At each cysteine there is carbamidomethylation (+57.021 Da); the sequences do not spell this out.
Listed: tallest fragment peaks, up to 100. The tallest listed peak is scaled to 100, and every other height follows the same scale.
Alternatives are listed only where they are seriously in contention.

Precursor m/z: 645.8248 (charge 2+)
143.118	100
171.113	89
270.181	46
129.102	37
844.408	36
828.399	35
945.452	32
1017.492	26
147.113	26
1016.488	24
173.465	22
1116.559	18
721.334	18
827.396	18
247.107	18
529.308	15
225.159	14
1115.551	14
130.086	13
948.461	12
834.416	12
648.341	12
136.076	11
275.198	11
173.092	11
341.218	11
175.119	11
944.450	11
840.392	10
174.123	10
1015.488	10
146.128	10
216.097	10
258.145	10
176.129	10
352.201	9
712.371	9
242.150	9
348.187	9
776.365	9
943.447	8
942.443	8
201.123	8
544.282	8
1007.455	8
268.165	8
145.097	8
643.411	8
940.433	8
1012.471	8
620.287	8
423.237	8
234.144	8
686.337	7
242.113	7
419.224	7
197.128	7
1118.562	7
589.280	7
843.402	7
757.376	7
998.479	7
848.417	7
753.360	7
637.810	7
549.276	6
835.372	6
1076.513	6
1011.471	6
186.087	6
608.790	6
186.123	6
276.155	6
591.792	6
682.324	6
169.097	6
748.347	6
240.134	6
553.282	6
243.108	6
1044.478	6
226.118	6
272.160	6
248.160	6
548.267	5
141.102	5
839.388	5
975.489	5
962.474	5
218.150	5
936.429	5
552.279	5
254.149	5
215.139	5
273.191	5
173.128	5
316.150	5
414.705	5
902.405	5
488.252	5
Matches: {"LSDAKEEEIEK": 0.90}
Molecular formula: C54H91N13O23
Calculated mass: 1289.6351 Da
Mass error: -0.0 ppm
Matched intensity: 12%
Bonds covered: 7 of 10
Order taken from the database: A4-K5
Fragment annotation: 129.102 y1-H2O+, 147.113 y1+, 130.086 y1-NH3+, 1015.488 b9+, 258.145 b5++, 776.365 y6+, 201.123 b2+, 589.280 y10++, 276.155 y2+, 975.489 y8+, 173.128 a2+, 316.150 b3+, 902.405 b8+, 488.252 y8++

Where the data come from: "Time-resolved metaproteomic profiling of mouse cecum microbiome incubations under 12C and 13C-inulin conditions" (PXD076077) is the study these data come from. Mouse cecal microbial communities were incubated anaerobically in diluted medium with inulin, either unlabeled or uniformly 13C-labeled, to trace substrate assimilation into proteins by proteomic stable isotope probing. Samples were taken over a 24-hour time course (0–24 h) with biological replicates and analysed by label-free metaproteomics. The digestion used trypsin. Acquired on Orbitrap Fusion with HCD.